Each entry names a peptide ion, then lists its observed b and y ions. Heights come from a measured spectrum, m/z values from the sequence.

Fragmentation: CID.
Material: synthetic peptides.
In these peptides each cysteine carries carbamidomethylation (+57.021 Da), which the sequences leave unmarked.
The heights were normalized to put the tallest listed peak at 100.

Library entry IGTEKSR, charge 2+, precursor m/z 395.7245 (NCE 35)
171.113	7	b2
175.119	16	y1
260.148	2	y4^2
262.151	14	y2
272.160	6	b3
308.669	4	b6^2
310.672	75	y5^2
339.182	100	y6^2
390.246	48	y3
401.203	3	b4
519.289	20	y4
529.298	12	b5
616.330	3	b6
620.336	23	y5
677.358	31	y6

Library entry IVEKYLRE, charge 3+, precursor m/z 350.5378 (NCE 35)
213.160	8	b2
290.658	2	y4^2
304.162	3	y2
354.706	2	y5^2
417.246	2	y3
419.227	49	y6^2
451.777	2	b7^2
468.761	100	y7^2
580.309	4	y4

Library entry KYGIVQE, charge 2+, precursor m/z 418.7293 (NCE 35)
148.060	31	y1
276.119	36	y2
292.166	11	b2
345.203	29	b6^2
349.187	7	b3
375.187	42	y3
462.271	53	b4
488.271	2	y4
545.293	18	y5
561.340	71	b5
689.398	100	b6

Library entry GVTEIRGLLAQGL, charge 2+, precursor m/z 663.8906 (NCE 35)
258.145	2	b3
317.182	15	y3
387.187	2	b4
388.219	32	y4
414.259	2	y8^2
470.801	4	y9^2
500.271	6	b5
501.303	35	y5
505.803	18	b10^2
569.833	83	b11^2
585.846	19	y11^2
598.343	46	b12^2
614.387	4	y6
635.380	5	y12^2
656.373	14	b6
671.409	3	y7
713.394	2	b7
826.478	66	b8
827.510	37	y8
939.562	100	b9
940.594	51	y9
1010.599	46	b10
1069.636	2	y10
1138.658	7	b11

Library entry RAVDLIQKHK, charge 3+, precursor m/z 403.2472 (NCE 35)
147.113	7	y1
284.172	17	y2
327.214	7	b3
334.708	7	b6^2
383.750	77	y6^2
412.267	3	y3
442.241	100	b4
462.785	3	b8^2
531.314	23	b9^2
540.325	97	y4
555.325	60	b5
653.409	3	y5
668.409	13	b6
796.468	10	b7
924.562	7	b8

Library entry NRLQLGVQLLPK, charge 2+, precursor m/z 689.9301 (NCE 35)
244.166	27	y2
271.151	1	b2
357.250	4	y3
391.238	5	b7^2
455.267	7	b8^2
470.334	2	y4
512.294	23	b4
568.351	2	b10^2
598.392	4	y5
625.378	7	b5
682.399	4	b6
754.482	4	y7
781.468	8	b7
867.566	2	y8
909.526	14	b8
995.625	2	y9
1022.611	19	b9
1108.709	6	y10
1135.695	100	b10

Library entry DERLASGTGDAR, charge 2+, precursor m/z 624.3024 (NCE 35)
245.077	1	b2
246.156	51	y2
401.178	2	b3
415.704	1	b8^2
501.728	4	b10^2
502.268	13	y10^2
514.262	1	b4
519.252	3	y5
537.247	5	b11^2
566.789	100	y11^2
576.274	8	y6
585.299	4	b5
663.306	3	y7
734.343	7	y8
847.427	5	y9
887.422	23	b9
1002.449	89	b10
1003.528	38	y10
1073.486	4	b11

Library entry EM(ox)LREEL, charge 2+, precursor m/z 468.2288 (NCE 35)
132.102	4	y1
261.145	17	y2
277.085	13	b2
338.160	9	b5^2
390.187	26	y3
402.681	83	b6^2
403.707	39	y6^2
546.288	100	y4
659.372	57	y5
675.313	17	b5
804.356	30	b6

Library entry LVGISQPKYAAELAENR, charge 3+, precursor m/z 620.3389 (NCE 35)
213.160	29	b2
270.181	7	b3
289.162	14	y2
383.265	14	b4
418.204	50	y3
489.242	100	y4
564.824	14	b11^2
598.356	21	b6
602.326	43	y5
629.346	50	b12^2
631.330	29	y11^2
685.888	64	b13^2
721.406	29	b14^2
731.368	29	y6
738.876	86	y13^2
785.927	7	b15^2
795.418	7	y14^2
802.405	14	y7
873.442	29	y8
1257.684	7	b12

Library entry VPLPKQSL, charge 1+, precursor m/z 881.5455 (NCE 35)
347.193	4	y3
475.287	4	y4
535.360	11	b5
572.340	100	y5
663.419	12	b6
685.424	14	y6
750.451	14	b7
782.477	11	y7

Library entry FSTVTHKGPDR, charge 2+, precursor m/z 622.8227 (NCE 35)
175.119	5	y1
235.108	3	b2
336.155	4	b3
355.191	3	y6^2
387.199	12	y3
401.216	3	b7^2
405.714	5	y7^2
444.220	100	y4
455.249	13	y8^2
478.253	3	b9^2
505.773	24	y9^2
536.271	5	b5
549.289	21	y10^2
572.315	38	y5
673.330	13	b6
709.374	47	y6
801.425	53	b7
810.422	61	y7
858.447	5	b8
909.490	8	y8
1010.538	5	y9
1070.526	43	b10
1097.570	1	y10